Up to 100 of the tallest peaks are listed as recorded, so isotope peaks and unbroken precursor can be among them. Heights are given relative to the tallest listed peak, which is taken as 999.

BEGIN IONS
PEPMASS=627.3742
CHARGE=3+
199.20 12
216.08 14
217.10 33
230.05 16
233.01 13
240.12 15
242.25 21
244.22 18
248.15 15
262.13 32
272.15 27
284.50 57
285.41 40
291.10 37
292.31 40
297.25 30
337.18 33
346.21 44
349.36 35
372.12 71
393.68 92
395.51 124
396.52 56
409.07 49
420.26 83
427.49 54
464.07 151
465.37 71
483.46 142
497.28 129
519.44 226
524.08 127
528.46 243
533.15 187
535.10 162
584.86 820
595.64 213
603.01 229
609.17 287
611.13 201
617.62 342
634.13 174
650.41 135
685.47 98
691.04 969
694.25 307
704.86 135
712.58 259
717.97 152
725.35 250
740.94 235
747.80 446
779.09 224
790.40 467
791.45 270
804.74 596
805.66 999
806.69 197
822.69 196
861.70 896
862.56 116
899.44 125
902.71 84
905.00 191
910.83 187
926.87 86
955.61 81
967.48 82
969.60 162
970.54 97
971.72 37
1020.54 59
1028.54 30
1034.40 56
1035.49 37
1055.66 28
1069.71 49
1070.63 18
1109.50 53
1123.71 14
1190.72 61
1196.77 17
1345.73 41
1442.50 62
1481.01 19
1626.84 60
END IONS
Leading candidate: ASIDILVIEK[Label:13C(6)15N(2)]PGPPSSIK[Label:13C(6)15N(2)], probability 0.99
Chemical formula: C73[13C]12H146N16[15N]4O26
Theoretical neutral mass: 1879.1001 Da
Bond coverage: 9 of 17
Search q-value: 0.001
Protein match: Myosin-binding protein H (Mybph, P70402)
Protein's organism: Mus musculus
Neutral mass: 1879.101 Da
Order not fixed by the main ion series: L6-V7, P11-K18
Marked peaks:
790.40 y8+
464.07 y9++
1055.66 y10+
528.46 y10++
584.86 y11++
691.04 y13++
747.80 y14++
804.74 y15++
861.70 y16++
905.00 y17++
272.15 b3+
712.58 b7+
337.18 y3-H2O+
519.44 y10-H2O++
791.45 y8+ isotope

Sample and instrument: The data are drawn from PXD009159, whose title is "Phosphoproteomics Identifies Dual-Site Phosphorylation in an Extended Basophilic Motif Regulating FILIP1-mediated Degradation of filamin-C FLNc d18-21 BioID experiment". In terms of species, the sample is from Mus musculus. Conditions of this sample: strain: C2; material: myotubes; treatment: electrical pulse stimulation 4 h; time: differentiation day 4; extract: streptavidin pull-down of biotinylated proteins; mixed conditions: BirA* control, BirA*-FLNc d18-21 with biotin, BirA*-FLNc d18-21 without biotin. Peptides were generated by digestion with trypsin. The instrument used was LTQ Orbitrap Elite. Low-resolution MS/MS; allow 0.5 m/z on fragment masses.